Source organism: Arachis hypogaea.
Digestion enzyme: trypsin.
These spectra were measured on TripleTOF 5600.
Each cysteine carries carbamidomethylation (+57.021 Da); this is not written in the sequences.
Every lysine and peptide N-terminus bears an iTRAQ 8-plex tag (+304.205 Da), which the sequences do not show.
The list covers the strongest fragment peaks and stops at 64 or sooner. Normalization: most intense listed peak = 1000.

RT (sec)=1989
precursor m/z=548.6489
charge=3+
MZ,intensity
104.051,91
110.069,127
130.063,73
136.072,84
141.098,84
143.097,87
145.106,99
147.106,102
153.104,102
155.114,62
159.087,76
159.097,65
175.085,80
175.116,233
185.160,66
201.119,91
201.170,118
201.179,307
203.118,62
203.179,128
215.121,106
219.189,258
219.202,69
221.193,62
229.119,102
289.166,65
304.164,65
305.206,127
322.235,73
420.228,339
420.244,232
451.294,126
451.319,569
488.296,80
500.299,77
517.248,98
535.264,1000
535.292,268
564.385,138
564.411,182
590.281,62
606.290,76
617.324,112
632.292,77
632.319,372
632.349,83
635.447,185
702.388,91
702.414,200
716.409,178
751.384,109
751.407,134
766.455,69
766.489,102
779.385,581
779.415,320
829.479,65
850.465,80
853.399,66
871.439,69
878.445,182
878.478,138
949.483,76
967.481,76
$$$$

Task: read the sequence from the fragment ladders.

The uncharged mass of the precursor at m/z 548.6489 (3+) is 1642.925 Da.

y ladder, read from the C-terminal end, beginning with water plus a proton (19.018):
y1 451.319: +432.301 = K(+304.21)
y2 564.411: +113.092 = L/I
y3 635.447: +71.036 = A
y4 766.489: +131.042 = M
MH+ exceeds the last y ion by 877.44, corresponding to a gap, not read here

The b series is read from the N-terminus and starts from a proton (1.007):
b1 420.244: +419.237 = D with the terminal +304.21
b2 535.264: +115.020 = D
b3 632.319: +97.055 = P
b4 779.385: +147.066 = F
b5 878.445: +99.060 = V

So the match is DDPFVMALK, and its mass works out to 1642.921 Da. Caveat: nothing in these steps tells L from I.

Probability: 0.99
Interpreted peaks: 451.319 -> y1, 564.411 -> y2, 635.447 -> y3, 766.489 -> y4, 420.244 -> b1, 535.264 -> b2, 632.319 -> b3, 779.385 -> b4, 878.445 -> b5, 517.248 -> b2-H2O, 850.465 -> a5, 104.051 -> immonium M